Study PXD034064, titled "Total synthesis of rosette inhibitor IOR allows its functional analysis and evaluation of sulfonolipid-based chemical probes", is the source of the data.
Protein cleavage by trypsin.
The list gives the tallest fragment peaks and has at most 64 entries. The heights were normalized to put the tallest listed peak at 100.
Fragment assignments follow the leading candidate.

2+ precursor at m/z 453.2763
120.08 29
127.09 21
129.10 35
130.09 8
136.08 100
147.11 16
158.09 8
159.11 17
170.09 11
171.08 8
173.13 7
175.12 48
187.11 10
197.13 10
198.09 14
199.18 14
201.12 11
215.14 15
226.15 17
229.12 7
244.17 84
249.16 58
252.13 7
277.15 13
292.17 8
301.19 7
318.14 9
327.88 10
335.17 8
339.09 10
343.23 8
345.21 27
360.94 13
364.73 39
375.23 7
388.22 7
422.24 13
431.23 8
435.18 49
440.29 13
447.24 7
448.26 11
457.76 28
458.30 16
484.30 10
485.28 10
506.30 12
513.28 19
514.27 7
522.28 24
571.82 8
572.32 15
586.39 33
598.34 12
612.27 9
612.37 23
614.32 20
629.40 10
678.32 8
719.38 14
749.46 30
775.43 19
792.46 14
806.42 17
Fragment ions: y1 +K 147.11, y2 +P 244.17, y3 +T 345.21, y4 +L 458.30, y5 +K(+43.01) 629.40, y6 +Y 792.46, b2 +IY 277.15, b3 +K(+43.01) 448.26, y1-H2O 129.10, y1-NH3 130.09, y2-H2O 226.15, y4-H2O 440.29, y5-NH3 612.37, y6-NH3 775.43, y6-NH3²⁺ 388.22, b3-NH3 431.23, a2 249.16, imm. Y 136.08
Proposed sequence: IYK(+43.01)LTPK
Match confidence: 90%
Mods: carbamylation on K3; Mass error: -0.2 ppm; Backbone bonds with an ion: 6 of 6; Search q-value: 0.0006; From protein: Coronin (PTSG_01270, F2TZV2); Residues the ladder does not order: none